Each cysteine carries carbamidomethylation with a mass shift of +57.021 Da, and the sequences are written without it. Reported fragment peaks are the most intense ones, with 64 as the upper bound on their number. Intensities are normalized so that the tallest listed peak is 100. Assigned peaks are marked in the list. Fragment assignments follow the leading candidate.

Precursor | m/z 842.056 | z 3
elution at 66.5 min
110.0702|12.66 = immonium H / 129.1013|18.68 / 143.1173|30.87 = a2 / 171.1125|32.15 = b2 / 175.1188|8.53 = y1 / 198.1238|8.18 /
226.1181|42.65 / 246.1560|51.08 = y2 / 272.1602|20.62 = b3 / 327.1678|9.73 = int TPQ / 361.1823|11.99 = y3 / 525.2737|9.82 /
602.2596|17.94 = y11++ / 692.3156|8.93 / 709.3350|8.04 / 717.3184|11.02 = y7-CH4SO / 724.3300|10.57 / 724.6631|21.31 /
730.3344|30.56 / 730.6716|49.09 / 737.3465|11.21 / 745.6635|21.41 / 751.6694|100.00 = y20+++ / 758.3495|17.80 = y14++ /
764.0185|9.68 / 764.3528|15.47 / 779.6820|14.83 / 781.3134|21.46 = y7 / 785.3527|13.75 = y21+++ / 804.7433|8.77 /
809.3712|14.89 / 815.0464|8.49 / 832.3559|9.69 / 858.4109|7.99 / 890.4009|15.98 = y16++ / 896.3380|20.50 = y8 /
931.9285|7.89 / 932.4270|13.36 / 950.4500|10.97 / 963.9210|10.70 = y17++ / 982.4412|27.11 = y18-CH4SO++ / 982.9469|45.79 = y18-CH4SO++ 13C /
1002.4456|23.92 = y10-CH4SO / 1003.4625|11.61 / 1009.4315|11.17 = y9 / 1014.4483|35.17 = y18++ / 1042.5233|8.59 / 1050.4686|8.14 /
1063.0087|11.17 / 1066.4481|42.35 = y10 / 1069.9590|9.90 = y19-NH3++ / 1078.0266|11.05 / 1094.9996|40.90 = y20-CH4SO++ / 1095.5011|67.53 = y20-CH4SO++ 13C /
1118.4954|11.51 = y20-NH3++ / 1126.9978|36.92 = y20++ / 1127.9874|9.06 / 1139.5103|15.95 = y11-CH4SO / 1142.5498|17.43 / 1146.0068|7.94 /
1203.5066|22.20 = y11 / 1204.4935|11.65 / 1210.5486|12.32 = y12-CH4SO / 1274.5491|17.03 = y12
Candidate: GLTPQTM(ox)YTQIAHGIDSAM(ox)DDAR
Confidence: very high
Runners-up: none
PTMs: oxidation on M7 and oxidation on M19
Elemental formula: C104H166N30O39S2
Monoisotopic mass: 2523.1370 Da
Intensity explained: 64%
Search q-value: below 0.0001
Measured neutral mass: 2523.146 Da
Stretches of unproven order: G1-L2, P4-Q5, Y8-T9, Q10-I11, S17-D20

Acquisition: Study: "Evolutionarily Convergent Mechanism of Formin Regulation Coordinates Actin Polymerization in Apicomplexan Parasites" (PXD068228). The material is from Toxoplasma gondii ME49. Peptides were produced with trypsin as the protease. Instrument: Orbitrap Eclipse.